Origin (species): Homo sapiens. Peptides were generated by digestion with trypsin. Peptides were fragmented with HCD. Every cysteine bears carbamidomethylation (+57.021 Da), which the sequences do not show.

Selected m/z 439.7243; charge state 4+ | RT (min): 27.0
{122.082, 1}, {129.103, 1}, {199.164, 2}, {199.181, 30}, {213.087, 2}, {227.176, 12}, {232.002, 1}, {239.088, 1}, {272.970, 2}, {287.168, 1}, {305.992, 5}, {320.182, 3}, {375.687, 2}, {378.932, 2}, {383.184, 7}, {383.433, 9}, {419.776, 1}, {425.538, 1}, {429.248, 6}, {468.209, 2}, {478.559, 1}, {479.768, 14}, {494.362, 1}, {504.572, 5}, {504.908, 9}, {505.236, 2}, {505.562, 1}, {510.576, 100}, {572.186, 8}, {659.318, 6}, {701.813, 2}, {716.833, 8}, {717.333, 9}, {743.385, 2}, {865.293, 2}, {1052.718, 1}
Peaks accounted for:
129.10 → y1-H2O
199.18 → a2
213.09 → PD internal
227.18 → b2
320.18 → y8^3
383.18 → y13^4
383.43 → y13^4 iso1
429.25 → y7^2
479.77 → y8^2
510.58 → y13^3
572.19 → PDDEN(deam) internal
659.32 → y11^2
716.83 → y12^2
717.33 → y12^2 iso1
Top hit: LLPDDEN(deam)TPEKRAEK
Certainty: 90%
Modified residues: deamidation on N7
Formula: C74H122N20O29
Precursor mass error: -0.3 ppm
Bond coverage: 5 of 14
From protein: Recoverin (RCVRN, P35243)
Measured neutral mass: 1754.868 Da
Residues whose order the peaks leave open: D5-N7, P9-K15